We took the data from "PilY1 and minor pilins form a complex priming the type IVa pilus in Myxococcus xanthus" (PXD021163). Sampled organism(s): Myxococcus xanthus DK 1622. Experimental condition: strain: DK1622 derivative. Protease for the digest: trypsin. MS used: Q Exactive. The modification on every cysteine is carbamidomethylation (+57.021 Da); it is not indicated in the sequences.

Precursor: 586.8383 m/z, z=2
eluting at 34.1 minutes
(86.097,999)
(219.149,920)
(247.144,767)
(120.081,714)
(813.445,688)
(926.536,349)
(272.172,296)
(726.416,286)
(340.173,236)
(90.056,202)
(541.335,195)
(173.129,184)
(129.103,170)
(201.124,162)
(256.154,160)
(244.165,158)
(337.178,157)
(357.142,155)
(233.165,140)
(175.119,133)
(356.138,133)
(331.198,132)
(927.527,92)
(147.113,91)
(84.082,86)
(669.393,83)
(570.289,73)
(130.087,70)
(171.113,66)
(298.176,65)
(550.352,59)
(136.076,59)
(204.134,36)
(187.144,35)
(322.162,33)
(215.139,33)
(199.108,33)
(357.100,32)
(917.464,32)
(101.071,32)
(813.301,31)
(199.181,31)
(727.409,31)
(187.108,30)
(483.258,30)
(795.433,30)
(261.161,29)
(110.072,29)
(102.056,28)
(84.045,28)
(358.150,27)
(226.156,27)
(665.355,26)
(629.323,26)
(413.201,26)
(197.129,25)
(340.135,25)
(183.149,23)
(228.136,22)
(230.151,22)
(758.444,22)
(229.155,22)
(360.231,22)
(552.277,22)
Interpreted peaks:
84.082	immonium K-NH3
86.097	immonium L/I
120.081	immonium F
129.103	y1-H2O+
130.087	y1-NH3+
147.113	y1+
173.129	internal IS-CO
201.124	internal IS
219.149	a2+
226.156	y2-H2O+
233.165	internal FI-CO
244.165	y2+
247.144	b2+
261.161	internal FI
298.176	y6-NH3++
331.198	y3+
360.231	b3+
541.335	y5+
669.393	y7+
726.416	y8+
795.433	y9-H2O+
813.445	y9+
926.536	y10+
Sequence: VFISGGAPLSPK - 0.99
Mods: none | Chemical formula: C55H89N13O15 | Theoretical neutral mass: 1171.6601 Da | Mass error: +1.7 ppm | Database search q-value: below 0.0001 | Source protein: Long-chain-fatty-acid--CoA ligase (MXAN_2959, Q1D855) | Location: 364-375 | Species: Myxococcus xanthus | Measured neutral mass: 1171.662 Da | Order taken from the database: V1-F2, G6-A7, P8-L9